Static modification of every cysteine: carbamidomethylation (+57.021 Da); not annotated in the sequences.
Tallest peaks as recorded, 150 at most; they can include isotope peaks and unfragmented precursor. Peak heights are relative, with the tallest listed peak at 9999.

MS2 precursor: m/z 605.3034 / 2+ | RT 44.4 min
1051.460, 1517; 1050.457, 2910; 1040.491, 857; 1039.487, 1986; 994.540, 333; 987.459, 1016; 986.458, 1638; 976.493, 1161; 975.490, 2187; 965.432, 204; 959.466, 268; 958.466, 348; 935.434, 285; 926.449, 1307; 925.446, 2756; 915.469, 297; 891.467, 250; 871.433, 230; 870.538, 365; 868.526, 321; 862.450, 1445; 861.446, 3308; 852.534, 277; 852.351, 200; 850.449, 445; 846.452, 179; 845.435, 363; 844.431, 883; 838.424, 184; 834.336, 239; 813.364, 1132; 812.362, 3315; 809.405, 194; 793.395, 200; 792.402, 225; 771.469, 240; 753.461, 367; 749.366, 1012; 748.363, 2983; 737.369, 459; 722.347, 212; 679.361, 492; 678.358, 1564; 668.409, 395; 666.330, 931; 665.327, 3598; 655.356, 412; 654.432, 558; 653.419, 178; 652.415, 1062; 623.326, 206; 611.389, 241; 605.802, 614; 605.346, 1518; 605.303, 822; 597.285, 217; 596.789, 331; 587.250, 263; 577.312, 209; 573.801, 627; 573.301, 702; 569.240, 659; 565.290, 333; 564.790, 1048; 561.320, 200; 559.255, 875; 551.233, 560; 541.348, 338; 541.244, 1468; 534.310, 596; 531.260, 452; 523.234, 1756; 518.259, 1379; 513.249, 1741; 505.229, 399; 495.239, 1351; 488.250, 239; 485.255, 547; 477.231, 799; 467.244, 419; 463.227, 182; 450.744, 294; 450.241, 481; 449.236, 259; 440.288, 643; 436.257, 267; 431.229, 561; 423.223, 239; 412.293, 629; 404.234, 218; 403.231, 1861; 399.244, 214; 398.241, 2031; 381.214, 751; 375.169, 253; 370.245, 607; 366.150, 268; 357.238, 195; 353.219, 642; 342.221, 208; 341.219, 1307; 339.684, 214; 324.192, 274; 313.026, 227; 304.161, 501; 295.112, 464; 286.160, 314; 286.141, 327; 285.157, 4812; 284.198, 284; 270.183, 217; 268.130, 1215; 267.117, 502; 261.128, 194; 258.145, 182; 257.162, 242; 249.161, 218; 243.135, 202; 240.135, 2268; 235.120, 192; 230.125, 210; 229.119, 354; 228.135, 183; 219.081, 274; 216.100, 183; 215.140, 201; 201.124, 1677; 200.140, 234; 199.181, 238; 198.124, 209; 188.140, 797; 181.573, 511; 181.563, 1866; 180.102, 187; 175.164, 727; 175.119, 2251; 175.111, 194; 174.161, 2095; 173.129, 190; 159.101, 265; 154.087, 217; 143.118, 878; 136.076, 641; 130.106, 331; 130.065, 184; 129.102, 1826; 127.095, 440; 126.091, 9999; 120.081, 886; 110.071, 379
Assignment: K[Acetyl]NIM[Oxidation]FDVER
Match confidence: confident, 99%
Elemental formula: C52H84N14O17S | Precursor error: +5.2 ppm | Share of listed intensity explained: 50% | Bond coverage: 8 of 8 | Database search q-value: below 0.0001 | Protein match: Seventh homolog of septin 1 (SHS1, Q07657) | Protein positions: 232-240 | Neutral mass: 1208.592 Da | Order taken from the database: none
Peak identities:
K(ac)-NH3 immonium: 126.091
b2: 285.157
y5: 665.327
y6: 812.362
y7-CH4SO: 861.446
y6-CH4SO: 748.363
y7: 925.446
y1: 175.119
y8-CH4SO: 975.490
b3: 398.241
y8: 1039.487
y3: 403.231
y7-CH4SO+i: 862.450
y4: 518.259
y7+i: 926.449
b2-NH3: 268.130
y8-CH4SO+i: 976.493
y6+i: 813.364
y6-CH4SO+i: 749.366
y5+i: 666.330
F immonium: 120.081
a1: 143.118
y8+i: 1040.491
precursor(2+): 605.303
b3-NH3: 381.214
precursor-CH4SO(2+): 573.301
precursor-CH4SO(2+)+i: 573.801
precursor(2+)+i: 605.802
a3: 370.245
y7-CH4SO(2+): 431.229
y2: 304.161
K(ac)-NH3 immonium+i: 127.095
precursor-NH3(2+): 596.789
b2+i: 286.160
NIM[Oxidation] internal: 375.169
a2: 257.162
y3+i: 404.234
b3+i: 399.244
y7(2+): 463.227

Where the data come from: The sample comes from Saccharomyces cerevisiae. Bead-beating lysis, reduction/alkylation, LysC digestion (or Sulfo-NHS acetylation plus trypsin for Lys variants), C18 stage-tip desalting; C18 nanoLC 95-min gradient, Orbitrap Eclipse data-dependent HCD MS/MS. Experimental condition: material: cells; medium: medium lacking leucine and uracil. Enzyme used for proteolysis: trypsin. The fragmentation method was HCD, and the measurements were made on Orbitrap Eclipse.